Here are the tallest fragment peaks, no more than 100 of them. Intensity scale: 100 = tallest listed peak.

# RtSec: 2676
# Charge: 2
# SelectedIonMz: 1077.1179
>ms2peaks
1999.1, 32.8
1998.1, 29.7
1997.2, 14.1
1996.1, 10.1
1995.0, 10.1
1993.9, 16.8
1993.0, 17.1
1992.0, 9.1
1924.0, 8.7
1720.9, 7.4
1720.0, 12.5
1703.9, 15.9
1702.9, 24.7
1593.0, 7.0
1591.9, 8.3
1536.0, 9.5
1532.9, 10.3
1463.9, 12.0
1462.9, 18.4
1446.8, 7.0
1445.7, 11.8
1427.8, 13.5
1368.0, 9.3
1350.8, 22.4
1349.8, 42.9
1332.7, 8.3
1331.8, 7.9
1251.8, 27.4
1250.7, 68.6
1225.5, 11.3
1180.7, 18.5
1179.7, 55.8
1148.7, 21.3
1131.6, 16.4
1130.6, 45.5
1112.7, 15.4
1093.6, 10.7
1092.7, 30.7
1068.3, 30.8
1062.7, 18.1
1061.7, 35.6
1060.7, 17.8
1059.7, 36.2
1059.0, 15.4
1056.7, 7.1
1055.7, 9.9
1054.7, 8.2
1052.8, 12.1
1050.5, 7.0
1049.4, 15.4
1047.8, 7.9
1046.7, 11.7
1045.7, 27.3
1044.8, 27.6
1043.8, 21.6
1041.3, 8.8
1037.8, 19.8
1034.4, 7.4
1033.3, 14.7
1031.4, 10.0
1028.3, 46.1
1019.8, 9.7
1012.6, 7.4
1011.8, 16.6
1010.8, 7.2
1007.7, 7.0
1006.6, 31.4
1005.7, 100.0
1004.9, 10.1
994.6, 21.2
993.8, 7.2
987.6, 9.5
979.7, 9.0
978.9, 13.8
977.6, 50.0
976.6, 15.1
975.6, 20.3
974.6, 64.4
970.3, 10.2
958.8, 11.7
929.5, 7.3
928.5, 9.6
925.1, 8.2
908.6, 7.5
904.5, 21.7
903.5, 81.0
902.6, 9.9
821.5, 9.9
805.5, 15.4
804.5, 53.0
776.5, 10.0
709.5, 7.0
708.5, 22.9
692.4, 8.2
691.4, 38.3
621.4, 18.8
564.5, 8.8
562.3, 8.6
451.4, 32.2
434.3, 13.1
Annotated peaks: y(1) +K[+304.2071] (451.4), y(2) +L (564.5), y(3) +G (621.4), y(4) +S (708.5), y(5) +L (821.5), y(6) +S (908.6), y(7) +P (1005.7), y(8) +S (1092.7), y(9) +S (1179.7), y(10) +A (1250.7), y(11) +V (1349.8), y(12) +I (1462.9), y(13) +E (1591.9), y(14) +Q (1720.0), b(1) +[+304.2071]-E (434.3), b(2) +Q (562.3), b(3) +E (691.4), b(4) +I (804.5), b(5) +V (903.5), b(6) +A (974.6), b(7) +S (1061.7), b(8) +S (1148.7), b(10) +PS (1332.7), b(11) +L (1445.7), b(12) +S (1532.9), b(14) +GL (1702.9), y(11)-H2O (1331.8), b(8)-H2O (1130.6), b(11)-H2O (1427.8), a(4) (776.5), prec-H2O²⁺ (1068.3), b(3) isotope (692.4), y(4) isotope (709.5), b(4) isotope (805.5), b(5) isotope (904.5), b(6) isotope (975.6), y(7) isotope (1006.6), b(7) isotope (1062.7), y(8) isotope (1093.6), b(8)-H2O isotope (1131.6), y(9) isotope (1180.7), y(10) isotope (1251.8), y(11) isotope (1350.8), b(11) isotope (1446.8), y(12) isotope (1463.9), y(13) isotope (1593.0), b(14) isotope (1703.9), y(14) isotope (1720.9)
Sequence: [+304.2071]-EQEIVASSPSLSGLK[+304.2071]
Confidence: secure, 99%
Runners-up: none close
PTMs: a TMTpro tag on the N-terminus and a TMTpro tag on K15
Calculated mass: 2152.2236 Da
Precursor error: -1.1 ppm
Explained intensity: 61%
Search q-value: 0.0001
Protein match: DNA primase large subunit (PRIM2, P49643)
Location: 163-177
Species: Homo sapiens
Residues the ladder does not order: none

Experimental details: Sampled organism(s): Homo sapiens. Enzyme used for proteolysis: trypsin. Measured on Orbitrap Fusion Lumos (CID). Fragments were measured at unit resolution, so match them within 0.5 m/z.